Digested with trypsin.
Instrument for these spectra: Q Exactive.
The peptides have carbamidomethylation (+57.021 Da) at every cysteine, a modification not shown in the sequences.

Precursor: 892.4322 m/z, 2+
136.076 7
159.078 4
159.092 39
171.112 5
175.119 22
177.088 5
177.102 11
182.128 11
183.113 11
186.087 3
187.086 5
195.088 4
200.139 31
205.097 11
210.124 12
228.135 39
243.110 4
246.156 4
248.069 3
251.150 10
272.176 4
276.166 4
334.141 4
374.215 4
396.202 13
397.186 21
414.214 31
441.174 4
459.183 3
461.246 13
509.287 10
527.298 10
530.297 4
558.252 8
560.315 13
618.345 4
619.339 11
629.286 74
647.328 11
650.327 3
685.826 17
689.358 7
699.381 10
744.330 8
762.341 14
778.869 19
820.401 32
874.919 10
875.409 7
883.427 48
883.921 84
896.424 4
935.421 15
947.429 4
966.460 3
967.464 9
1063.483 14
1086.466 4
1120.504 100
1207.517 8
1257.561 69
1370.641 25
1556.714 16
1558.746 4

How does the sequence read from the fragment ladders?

Given a precursor m/z of 892.4322 and a charge of 2+, the neutral mass equals 1782.850 Da.

y series, C-terminal residue first, counted from water plus a proton (19.018):
y1 175.119: +156.101 = R
y2 246.156: +71.037 = A
y3 374.215: +128.059 = Q
y4 461.246: +87.031 = S
y5 560.315: +99.069 = V
y6 689.358: +129.043 = E
y7 820.401: +131.043 = M
y8 935.421: +115.020 = D
y9 1063.483: +128.062 = Q
y10 1120.504: +57.021 = G
y11 1257.561: +137.057 = H
y12 1370.641: +113.080 = L/I
y13 1556.714: +186.073 = W
Last y ion to whole peptide (MH+): 227.14 = possibly A + R, or L/I + N, or Q + V (order not shown)

b series, read from the N-terminus, starting from a proton (1.007):
b2 228.135: +227.128 = possibly A + R, or L/I + N, or Q + V (order not shown)
b3 414.214: +186.079 = W
b4 527.298: +113.084 = L/I

That gives <gap 227.128>WLHGQDMEVSQAR; these steps do not settle the rest. Read L as L or I.

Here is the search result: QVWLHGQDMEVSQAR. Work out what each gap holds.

The gap of 227.128 is QV, calculated 227.127.
Whole peptide: calculated 1782.847 Da, measured 1782.850.

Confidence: 99%
Explained peaks: imm. W 159.092, y1 175.119, internal-GQ 186.087, internal-HG 195.088, a2 200.139, b2-H2O 210.124, b2 228.135, y2 246.156, internal-LH 251.150, y3 374.215, b3-H2O 396.202, b3-NH3 397.186, b3 414.214, y4 461.246, b4-H2O 509.287, b4 527.298, y5 560.315, y11++ 629.286, b5-NH3 647.328, y12++ 685.826, y6 689.358, y13++ 778.869, y7 820.401, prec-H2O++ 883.427, prec-NH3++ 883.921, y8 935.421, b8-NH3 947.429, y9 1063.483, y10 1120.504, b10-NH3 1207.517, y11 1257.561, y12 1370.641, y13 1556.714